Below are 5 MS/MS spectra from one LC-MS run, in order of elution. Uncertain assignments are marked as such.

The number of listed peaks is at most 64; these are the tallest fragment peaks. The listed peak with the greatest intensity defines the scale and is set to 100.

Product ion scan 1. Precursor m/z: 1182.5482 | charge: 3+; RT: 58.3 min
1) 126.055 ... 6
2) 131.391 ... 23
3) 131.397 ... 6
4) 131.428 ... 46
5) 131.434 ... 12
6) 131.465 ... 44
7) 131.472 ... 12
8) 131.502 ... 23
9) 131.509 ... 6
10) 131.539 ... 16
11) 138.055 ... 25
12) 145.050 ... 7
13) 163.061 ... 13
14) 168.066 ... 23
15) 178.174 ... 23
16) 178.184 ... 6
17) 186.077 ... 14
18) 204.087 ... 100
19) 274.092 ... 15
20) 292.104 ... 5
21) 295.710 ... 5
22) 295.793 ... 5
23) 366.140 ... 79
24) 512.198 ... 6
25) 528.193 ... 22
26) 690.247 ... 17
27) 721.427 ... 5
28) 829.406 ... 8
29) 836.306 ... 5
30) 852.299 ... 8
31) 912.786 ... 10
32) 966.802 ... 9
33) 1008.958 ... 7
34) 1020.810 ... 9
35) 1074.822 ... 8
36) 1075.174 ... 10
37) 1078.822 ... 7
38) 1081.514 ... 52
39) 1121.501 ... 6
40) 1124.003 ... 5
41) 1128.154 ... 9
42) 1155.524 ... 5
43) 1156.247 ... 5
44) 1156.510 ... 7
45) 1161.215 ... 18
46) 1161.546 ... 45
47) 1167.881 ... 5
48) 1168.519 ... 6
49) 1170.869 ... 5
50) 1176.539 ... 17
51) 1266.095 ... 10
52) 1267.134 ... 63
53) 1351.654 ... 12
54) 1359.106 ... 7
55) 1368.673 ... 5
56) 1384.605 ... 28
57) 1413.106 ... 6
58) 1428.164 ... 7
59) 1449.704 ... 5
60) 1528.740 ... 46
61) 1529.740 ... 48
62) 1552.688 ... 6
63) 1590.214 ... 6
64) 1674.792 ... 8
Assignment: AIEKGTNDYYNDPNGNHLTESQM(+15.99)TDLINYAK
Estimated probability: 0.60
Precursor neutral mass: 3544.623 Da
Annotation: 721.427 (y6+), 1081.514 (y19++), 1359.106 (y23++), 1552.688 (y27++), 829.406 (b8+), 1155.524 (b10+), 1384.605 (b12+), 1008.958 (b18++), 1124.003 (b20++), 1413.106 (b25++), 1161.215 (prec-CH4SO+++), 1176.539 (prec-H2O+++), 1161.546 (prec-CH4SO+++ isotope)

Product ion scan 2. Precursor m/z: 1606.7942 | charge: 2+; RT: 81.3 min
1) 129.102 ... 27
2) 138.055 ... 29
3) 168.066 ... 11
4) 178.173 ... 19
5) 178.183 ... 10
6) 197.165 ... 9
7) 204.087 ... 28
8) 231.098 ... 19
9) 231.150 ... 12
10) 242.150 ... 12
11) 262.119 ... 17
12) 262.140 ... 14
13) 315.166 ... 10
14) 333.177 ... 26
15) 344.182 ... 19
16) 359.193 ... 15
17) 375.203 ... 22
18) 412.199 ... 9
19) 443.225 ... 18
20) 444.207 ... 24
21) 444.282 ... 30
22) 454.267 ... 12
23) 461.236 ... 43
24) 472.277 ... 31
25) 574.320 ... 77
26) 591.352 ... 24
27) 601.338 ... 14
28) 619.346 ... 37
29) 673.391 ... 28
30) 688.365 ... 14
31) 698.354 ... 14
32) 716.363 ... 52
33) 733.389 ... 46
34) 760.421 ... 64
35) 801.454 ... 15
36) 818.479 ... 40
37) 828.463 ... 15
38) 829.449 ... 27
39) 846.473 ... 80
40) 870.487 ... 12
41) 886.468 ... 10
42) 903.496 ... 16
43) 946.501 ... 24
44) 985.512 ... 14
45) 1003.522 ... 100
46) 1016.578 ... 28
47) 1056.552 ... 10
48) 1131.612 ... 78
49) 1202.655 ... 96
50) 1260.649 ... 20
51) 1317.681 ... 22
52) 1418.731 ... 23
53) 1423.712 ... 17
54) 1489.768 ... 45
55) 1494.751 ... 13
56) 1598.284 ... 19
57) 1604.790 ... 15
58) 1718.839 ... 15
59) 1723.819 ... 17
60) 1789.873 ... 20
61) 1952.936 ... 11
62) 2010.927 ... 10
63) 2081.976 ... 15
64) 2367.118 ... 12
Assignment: KTEIFNIGLDEYANDATDAKGWSVLQADK
Estimated probability: 0.99
Mass error: +2.0 ppm
Matched intensity: 89%
Precursor neutral mass: 3211.574 Da
Annotation: 262.140 (y2+), 333.177 (y3+), 461.236 (y4+), 574.320 (y5+), 673.391 (y6+), 760.421 (y7+), 946.501 (y8+), 1003.522 (y9+), 1202.655 (y11+), 1317.681 (y12+), 1418.731 (y13+), 1489.768 (y14+), 1604.790 (y15+), 1718.839 (y16+), 1789.873 (y17+), 1952.936 (y18+), 2367.118 (y22+), 359.193 (b3+), 472.277 (b4+), 619.346 (b5+), 733.389 (b6+), 846.473 (b7+), 903.496 (b8+), 1016.578 (b9+), 1131.612 (b10+), 1260.649 (b11+), 1423.712 (b12+), 1494.751 (b13+), 1723.819 (b15+), 2010.927 (b18+), 2081.976 (b19+), 129.102 (y1-H2O+), 315.166 (y3-H2O+), 443.225 (y4-H2O+), 444.207 (y4-NH3+), 985.512 (y9-H2O+), 454.267 (b4-H2O+), 601.338 (b5-H2O+), 716.363 (b6-NH3+), 828.463 (b7-H2O+), 829.449 (b7-NH3+), 886.468 (b8-NH3+), 444.282 (a4+), 591.352 (a5+), 818.479 (a7+), 1598.284 (prec-NH3++), 231.098 (internal TE), 242.150 (internal LQ), 262.119 (internal FN), 344.182 (internal TEI), 375.203 (internal IFN)

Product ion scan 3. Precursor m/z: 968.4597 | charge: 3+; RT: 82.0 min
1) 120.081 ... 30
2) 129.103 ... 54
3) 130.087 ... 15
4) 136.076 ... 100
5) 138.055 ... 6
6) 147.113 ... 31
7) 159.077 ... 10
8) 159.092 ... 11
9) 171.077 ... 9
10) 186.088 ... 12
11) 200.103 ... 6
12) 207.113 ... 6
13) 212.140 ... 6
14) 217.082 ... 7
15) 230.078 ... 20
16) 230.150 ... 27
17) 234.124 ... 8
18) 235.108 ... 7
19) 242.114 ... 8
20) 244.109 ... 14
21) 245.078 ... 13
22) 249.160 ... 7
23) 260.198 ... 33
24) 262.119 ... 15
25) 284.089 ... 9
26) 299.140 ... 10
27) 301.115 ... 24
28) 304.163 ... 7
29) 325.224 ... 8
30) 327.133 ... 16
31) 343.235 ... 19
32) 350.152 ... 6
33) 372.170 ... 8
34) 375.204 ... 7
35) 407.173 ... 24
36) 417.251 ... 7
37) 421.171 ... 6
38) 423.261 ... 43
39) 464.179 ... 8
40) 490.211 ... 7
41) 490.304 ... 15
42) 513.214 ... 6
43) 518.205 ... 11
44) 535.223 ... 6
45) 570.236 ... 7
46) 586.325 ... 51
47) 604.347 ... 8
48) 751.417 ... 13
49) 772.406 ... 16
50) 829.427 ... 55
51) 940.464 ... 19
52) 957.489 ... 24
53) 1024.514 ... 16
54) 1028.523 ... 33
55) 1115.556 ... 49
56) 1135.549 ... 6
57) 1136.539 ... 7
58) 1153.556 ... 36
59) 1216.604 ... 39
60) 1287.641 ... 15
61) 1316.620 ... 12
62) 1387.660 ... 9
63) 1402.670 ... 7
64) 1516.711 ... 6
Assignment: TKIFNFGTDEYANDATSAQGWYYLK
Estimated probability: 0.99
Mass error: +4.2 ppm
Matched intensity: 93%
Precursor neutral mass: 2902.357 Da
Annotation: 147.113 (y1+), 260.198 (y2+), 423.261 (y3+), 586.325 (y4+), 772.406 (y5+), 829.427 (y6+), 957.489 (y7+), 1028.523 (y8+), 1115.556 (y9+), 1216.604 (y10+), 1287.641 (y11+), 1402.670 (y12+), 1516.711 (y13+), 230.150 (b2+), 343.235 (b3+), 490.304 (b4+), 604.347 (b5+), 751.417 (b6+), 1024.514 (b9+), 1153.556 (b10+), 1316.620 (b11+), 1387.660 (b12+), 129.103 (y1-H2O+), 130.087 (y1-NH3+), 940.464 (y7-NH3+), 212.140 (b2-H2O+), 325.224 (b3-H2O+), 1135.549 (b10-H2O+), 1136.539 (b10-NH3+), 159.077 (internal GT), 186.088 (internal AN), 200.103 (internal AQ), 207.113 (internal YA-CO), 217.082 (internal TD), 230.078 (internal ND), 234.124 (internal FN-CO), 235.108 (internal YA), 244.109 (internal GW), 245.078 (internal DE), 262.119 (internal FN), 299.140 (internal YY-CO), 301.115 (internal AND), 327.133 (internal YY), 350.152 (internal WY), 372.170 (internal QGW), 375.204 (internal IFN), 407.173 (internal GWY), 421.171 (internal FGTD), 464.179 (internal YAND), 513.214 (internal WYY), 570.236 (internal GWYY), 120.081 (imm F), 136.076 (imm Y), 159.092 (imm W)

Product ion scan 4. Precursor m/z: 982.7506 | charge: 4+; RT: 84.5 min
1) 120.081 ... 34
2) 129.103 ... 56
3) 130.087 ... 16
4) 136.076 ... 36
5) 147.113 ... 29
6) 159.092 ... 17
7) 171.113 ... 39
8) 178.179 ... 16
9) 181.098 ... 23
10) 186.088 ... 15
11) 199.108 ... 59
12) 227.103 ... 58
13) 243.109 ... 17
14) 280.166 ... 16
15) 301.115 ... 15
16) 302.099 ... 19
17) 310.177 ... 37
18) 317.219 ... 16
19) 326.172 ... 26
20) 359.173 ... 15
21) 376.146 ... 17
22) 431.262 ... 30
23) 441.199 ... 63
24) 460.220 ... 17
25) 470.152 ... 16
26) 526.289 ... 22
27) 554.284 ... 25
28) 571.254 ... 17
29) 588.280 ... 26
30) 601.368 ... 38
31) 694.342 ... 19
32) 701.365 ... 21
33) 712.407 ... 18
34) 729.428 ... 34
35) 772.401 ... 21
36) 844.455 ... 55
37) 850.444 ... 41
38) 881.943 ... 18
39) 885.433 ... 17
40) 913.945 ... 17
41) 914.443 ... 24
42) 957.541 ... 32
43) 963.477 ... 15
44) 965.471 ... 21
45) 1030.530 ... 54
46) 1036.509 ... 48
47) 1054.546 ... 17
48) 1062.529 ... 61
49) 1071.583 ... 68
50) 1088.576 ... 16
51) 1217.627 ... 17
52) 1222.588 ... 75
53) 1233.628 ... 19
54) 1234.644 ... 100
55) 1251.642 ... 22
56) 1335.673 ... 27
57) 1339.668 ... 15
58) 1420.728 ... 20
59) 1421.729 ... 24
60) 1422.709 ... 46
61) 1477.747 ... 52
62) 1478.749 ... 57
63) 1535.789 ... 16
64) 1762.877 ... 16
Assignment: TPFNQLASTKYPEVDLPTVGSM(+15.99)LSIWADRPSAEYK
Estimated probability: 0.99
Mass error: +8.5 ppm
Matched intensity: 68%
Precursor neutral mass: 3926.973 Da
Annotation: 147.113 (y1+), 310.177 (y2+), 694.342 (y6+), 850.444 (y7+), 965.471 (y8+), 1036.509 (y9+), 1222.588 (y10+), 1335.673 (y11+), 1422.709 (y12+), 1535.789 (y13+), 885.433 (y15++), 913.945 (y16++), 963.477 (y17++), 1062.529 (y19++), 199.108 (b2+), 460.220 (b4+), 588.280 (b5+), 701.365 (b6+), 772.401 (b7+), 1088.576 (b10+), 1251.642 (b11+), 1477.747 (b13+), 129.103 (y1-H2O+), 130.087 (y1-NH3+), 1762.877 (y16-CH4SO+), 881.943 (y16-CH4SO++), 1030.530 (y19-CH4SO++), 181.098 (b2-H2O+), 571.254 (b5-NH3+), 1233.628 (b11-H2O+), 171.113 (a2+), 227.103 (internal PE), 243.109 (internal NQ), 326.172 (internal PEV), 359.173 (internal PFN), 441.199 (internal PEVD), 554.284 (internal PEVDL), 120.081 (imm F), 136.076 (imm Y), 159.092 (imm W), 914.443 (y16++ isotope), 1478.749 (b13+ isotope)

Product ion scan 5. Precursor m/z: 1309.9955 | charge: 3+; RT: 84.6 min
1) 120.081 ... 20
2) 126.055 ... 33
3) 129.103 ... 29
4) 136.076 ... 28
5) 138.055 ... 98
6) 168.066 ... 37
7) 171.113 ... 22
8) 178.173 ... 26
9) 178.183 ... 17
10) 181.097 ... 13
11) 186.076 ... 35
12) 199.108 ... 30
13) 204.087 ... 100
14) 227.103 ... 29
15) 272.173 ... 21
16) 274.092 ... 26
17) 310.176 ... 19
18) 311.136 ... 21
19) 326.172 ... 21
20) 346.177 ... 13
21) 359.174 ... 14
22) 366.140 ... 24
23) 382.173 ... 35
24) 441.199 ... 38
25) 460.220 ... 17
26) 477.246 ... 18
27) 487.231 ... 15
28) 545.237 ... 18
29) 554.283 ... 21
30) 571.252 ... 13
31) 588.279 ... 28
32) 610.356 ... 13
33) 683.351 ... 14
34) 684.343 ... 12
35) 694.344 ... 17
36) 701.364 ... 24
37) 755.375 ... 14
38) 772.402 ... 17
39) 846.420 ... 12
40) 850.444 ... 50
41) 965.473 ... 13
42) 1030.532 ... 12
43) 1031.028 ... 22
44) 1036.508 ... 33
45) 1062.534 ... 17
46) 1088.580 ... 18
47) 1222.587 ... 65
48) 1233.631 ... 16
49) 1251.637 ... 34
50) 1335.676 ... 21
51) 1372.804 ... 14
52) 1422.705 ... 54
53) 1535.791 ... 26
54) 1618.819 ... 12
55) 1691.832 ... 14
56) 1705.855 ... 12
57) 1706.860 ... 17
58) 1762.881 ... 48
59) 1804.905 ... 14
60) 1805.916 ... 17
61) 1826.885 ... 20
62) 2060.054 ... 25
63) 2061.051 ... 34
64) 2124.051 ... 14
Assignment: TPFNQLASTKYPEVDLPTVGSM(+15.99)LSIWADRPSAEYK
Estimated probability: 0.99
Mass error: +6.3 ppm
Matched intensity: 67%
Precursor neutral mass: 3926.965 Da
Annotation: 310.176 (y2+), 694.344 (y6+), 850.444 (y7+), 965.473 (y8+), 1036.508 (y9+), 1222.587 (y10+), 1335.676 (y11+), 1422.705 (y12+), 1535.791 (y13+), 1826.885 (y16+), 2124.051 (y19+), 1062.534 (y19++), 199.108 (b2+), 346.177 (b3+), 460.220 (b4+), 588.279 (b5+), 701.364 (b6+), 772.402 (b7+), 1088.580 (b10+), 1251.637 (b11+), 1691.832 (b15+), 846.420 (b15++), 1804.905 (b16+), 129.103 (y1-H2O+), 1618.819 (y14-CH4SO+), 1705.855 (y15-CH4SO+), 1762.881 (y16-CH4SO+), 2060.054 (y19-CH4SO+), 1030.532 (y19-CH4SO++), 181.097 (b2-H2O+), 571.252 (b5-NH3+), 683.351 (b6-H2O+), 684.343 (b6-NH3+), 755.375 (b7-NH3+), 1233.631 (b11-H2O+), 171.113 (a2+), 227.103 (internal PE), 326.172 (internal PEV), 359.174 (internal PFN), 441.199 (internal PEVD), 487.231 (internal PFNQ), 554.283 (internal PEVDL), 120.081 (imm F), 136.076 (imm Y), 1031.028 (y19-CH4SO++ isotope), 1706.860 (y15-CH4SO+ isotope), 1805.916 (b16+ isotope), 2061.051 (y19-CH4SO+ isotope)

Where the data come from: Proteolysis: trypsin. MS instrument: Orbitrap Fusion Lumos | fragmentation: HCD.